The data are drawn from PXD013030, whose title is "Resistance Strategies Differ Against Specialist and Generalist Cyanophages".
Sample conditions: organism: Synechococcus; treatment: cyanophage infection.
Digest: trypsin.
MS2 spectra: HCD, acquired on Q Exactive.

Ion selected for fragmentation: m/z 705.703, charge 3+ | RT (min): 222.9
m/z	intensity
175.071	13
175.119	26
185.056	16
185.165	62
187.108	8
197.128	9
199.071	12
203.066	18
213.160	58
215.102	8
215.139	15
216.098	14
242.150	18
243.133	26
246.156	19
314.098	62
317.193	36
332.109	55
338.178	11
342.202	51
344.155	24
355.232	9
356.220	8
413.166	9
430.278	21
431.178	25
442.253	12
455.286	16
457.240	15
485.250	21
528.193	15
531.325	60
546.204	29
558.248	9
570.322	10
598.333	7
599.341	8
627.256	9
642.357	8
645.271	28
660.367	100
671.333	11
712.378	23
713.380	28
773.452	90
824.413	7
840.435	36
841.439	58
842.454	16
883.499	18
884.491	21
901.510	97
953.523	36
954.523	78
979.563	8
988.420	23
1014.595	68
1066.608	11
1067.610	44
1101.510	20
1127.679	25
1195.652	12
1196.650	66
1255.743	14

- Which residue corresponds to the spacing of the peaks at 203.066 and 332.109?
  The residue matching the gap of 129.043 is glutamate (E), residue mass 129.043.

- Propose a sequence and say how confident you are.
  DSEVDVSQQLLQLETLAAR (99%)

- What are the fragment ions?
  a2+ (175.07) | y1+ (175.12) | b2-H2O+ (185.06) | int. VS (187.11) | int. TL-H2O (197.13) | b2+ (203.07) | int. VD (215.10) | int. TL (215.14) | int. SQ (216.10) | int. QL (242.15) | int. LE (243.13) | y2+ (246.16) | b3-H2O+ (314.10) | y3+ (317.19) | b3+ (332.11) | int. SQQ (344.16) | int. QLL (355.23) | b4-H2O+ (413.17) | y4+ (430.28) | b4+ (431.18) | y8-H2O++ (442.25) | int. SQQL (457.24) | b5-H2O+ (528.19) | y5+ (531.33) | b5+ (546.20) | b6-H2O+ (627.26) | y6-H2O+ (642.36) | b6+ (645.27) | y6+ (660.37) | y7+ (773.45) | y8-H2O+ (883.50) | y8-NH3+ (884.49) | y8+ (901.51) | b9+ (988.42) | y9+ (1014.60) | b10+ (1101.51) | y10+ (1127.68) | y11+ (1255.74)

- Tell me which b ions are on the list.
  b2, b3, b4, b5, b6, b9 and b10.

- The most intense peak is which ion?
  The ion y6+ gives the peak at m/z 660.367; it corresponds to the last 6 residues (ETLAAR), charge 1+.